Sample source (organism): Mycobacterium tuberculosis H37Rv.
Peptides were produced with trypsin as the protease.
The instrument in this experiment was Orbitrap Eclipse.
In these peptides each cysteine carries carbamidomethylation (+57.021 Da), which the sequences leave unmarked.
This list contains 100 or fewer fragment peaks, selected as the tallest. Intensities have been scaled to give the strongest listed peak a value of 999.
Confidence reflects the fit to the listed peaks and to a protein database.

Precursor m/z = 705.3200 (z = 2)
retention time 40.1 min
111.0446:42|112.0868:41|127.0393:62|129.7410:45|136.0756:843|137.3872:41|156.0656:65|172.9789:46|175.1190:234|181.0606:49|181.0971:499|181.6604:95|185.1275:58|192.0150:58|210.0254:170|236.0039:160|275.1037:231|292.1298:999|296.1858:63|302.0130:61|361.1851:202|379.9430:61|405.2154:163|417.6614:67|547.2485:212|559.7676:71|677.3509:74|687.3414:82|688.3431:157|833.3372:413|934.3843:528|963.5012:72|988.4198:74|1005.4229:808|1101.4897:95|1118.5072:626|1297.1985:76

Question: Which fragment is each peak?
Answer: 175.12 [y1+]; 361.19 [y3+]; 547.25 [y5+]; 833.34 [y8+]; 934.38 [y9+]; 1005.42 [y10+]; 1118.51 [y11+]; 292.13 [b2+]; 405.22 [b3+]; 1101.49 [y11-NH3+]; 275.10 [b2-NH3+]; 185.13 [int(IA)]; 112.09 [immonium R-NH3]; 136.08 [immonium Y]

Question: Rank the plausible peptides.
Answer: YQIATGNDADADR - firm

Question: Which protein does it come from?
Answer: Probable phosphoglucomutase PgmA (Glucose phosphomutase) (PGM) (pgmA, I6Y2G3), residues 299 to 311.

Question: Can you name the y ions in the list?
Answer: y1, y3, y5, y8, y9, y10 and y11.